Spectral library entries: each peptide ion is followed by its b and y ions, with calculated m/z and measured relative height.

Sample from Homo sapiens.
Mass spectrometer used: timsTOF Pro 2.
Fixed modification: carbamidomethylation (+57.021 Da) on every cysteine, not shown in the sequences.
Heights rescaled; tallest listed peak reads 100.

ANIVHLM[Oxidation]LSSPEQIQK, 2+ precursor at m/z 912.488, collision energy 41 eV
299.171 (rel. 75) [b3] 535.299 (rel. 23) [b5] 742.409 (rel. 100) [y6] 795.418 (rel. 89) [b7]
829.441 (rel. 27) [y7] 1082.566 (rel. 80) [b10]

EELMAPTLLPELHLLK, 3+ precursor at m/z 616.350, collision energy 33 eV
372.177 (rel. 25) [b3] 373.281 (rel. 52) [y3] 425.263 (rel. 100) [y7^2] 481.805 (rel. 50) [y8^2]
503.217 (rel. 21) [b4] 510.340 (rel. 23) [y4] 538.347 (rel. 74) [y9^2] 574.254 (rel. 59) [b5]
623.424 (rel. 44) [y5] 637.398 (rel. 34) [y11^2] 672.916 (rel. 61) [y12^2] 752.466 (rel. 33) [y6]
772.355 (rel. 47) [b7] 849.519 (rel. 88) [y7] 885.439 (rel. 45) [b8] 962.603 (rel. 26) [y8]
1176.735 (rel. 24) [y10]

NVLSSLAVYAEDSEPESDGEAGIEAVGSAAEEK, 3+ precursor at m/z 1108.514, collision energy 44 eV
214.119 (rel. 19) [b2] 276.155 (rel. 21) [y2] 327.203 (rel. 43) [b3] 405.198 (rel. 18) [y3]
476.235 (rel. 57) [y4] 547.272 (rel. 9) [y5] 552.283 (rel. 37) [y11^2] 614.351 (rel. 10) [b6]
616.312 (rel. 49) [y13^2] 634.304 (rel. 44) [y6] 685.388 (rel. 50) [b7] 691.326 (rel. 100) [y7]
784.456 (rel. 59) [b8] 790.394 (rel. 27) [y8] 861.431 (rel. 36) [y9] 923.421 (rel. 40) [y19^2]
947.520 (rel. 23) [b9] 987.942 (rel. 19) [y20^2] 990.474 (rel. 32) [y10] 1018.557 (rel. 11) [b10]
1031.458 (rel. 29) [y21^2] 1147.599 (rel. 34) [b11] 1153.493 (rel. 44) [y23^2] 1160.579 (rel. 37) [y12]
1189.012 (rel. 44) [y24^2] 1270.543 (rel. 10) [y25^2]

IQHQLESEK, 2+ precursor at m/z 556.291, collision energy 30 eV
242.150 (rel. 50) [b2] 276.155 (rel. 18) [y2] 363.187 (rel. 74) [y3] 379.209 (rel. 62) [b3]
492.230 (rel. 48) [y4] 507.267 (rel. 67) [b4] 605.314 (rel. 65) [y5] 620.352 (rel. 31) [b5]
733.373 (rel. 36) [y6] 749.394 (rel. 58) [b6] 836.426 (rel. 14) [b7] 870.432 (rel. 100) [y7]
965.469 (rel. 14) [b8] 998.490 (rel. 62) [y8]